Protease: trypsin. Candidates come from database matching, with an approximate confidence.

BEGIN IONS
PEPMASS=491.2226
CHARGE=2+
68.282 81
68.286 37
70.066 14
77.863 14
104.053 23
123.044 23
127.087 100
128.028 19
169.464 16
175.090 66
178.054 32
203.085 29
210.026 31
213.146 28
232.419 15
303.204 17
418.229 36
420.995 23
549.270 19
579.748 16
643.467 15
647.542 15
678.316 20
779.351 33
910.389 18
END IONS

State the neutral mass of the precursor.
(m/z − 1.00728) × 2 = 980.431 Da.

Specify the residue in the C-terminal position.
K (lysine).

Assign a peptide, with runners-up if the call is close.
AMTEMN[Deamidated]GVK
Certainty: 0.98

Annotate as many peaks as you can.
- 104.053: M immonium
- 175.090: a2
- 203.085: b2
- 303.204: y3
- 418.229: y4
- 549.270: y5
- 678.316: y6
- 779.351: y7
- 910.389: y8